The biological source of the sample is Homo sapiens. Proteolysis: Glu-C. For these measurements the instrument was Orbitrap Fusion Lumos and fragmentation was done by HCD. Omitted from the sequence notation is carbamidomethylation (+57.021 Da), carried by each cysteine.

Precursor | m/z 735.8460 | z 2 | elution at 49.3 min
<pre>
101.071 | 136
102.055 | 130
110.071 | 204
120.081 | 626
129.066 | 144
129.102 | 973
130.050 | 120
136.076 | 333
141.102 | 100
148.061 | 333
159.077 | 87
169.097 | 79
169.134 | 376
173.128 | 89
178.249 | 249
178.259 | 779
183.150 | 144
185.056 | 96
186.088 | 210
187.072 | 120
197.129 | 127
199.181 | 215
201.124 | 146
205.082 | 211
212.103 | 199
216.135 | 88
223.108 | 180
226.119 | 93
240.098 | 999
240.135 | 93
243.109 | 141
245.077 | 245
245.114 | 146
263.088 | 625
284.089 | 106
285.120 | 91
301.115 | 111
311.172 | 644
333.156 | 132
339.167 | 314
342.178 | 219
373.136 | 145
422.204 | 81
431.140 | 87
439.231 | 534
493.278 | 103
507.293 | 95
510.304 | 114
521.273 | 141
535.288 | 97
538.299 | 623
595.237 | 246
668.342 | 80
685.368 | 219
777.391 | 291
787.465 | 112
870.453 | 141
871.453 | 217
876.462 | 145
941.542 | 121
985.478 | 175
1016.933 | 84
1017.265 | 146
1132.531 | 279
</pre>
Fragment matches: 148.061 -> y1+ +E, 263.088 -> y2+ +D, 595.237 -> y5+ +FGQ, 1132.531 -> y10+, 240.098 -> b2+ +[Gln->pyro-Glu]-QQ, 339.167 -> b3+ +V, 535.288 -> b5+ +PV, 777.391 -> b7+ +NQ, 876.462 -> b8+ +V, 130.050 -> y1-H2O+, 245.077 -> y2-H2O+, 373.136 -> y3-H2O+, 431.140 -> y4-NH3+, 212.103 -> a2+, 311.172 -> a3+, 507.293 -> a5+, 301.115 -> internal GQD, 333.156 -> internal FGQ, 342.178 -> internal VNQ, 439.231 -> internal PVNQ, 538.299 -> internal PVNQV, 685.368 -> internal PVNQVF, 101.071 -> imm. Q, 102.055 -> imm. E, 120.081 -> imm. F
Plausible peptides:
1. [Gln->pyro-Glu]-QQVPVNQVFGQDE | confident, 99%
Modifications: cyclisation to pyroglutamate on the N-terminus
Monoisotopic mass: 1469.6787 Da
Share of listed intensity explained: 52%
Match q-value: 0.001
Species: Homo sapiens
Measured neutral mass: 1469.677 Da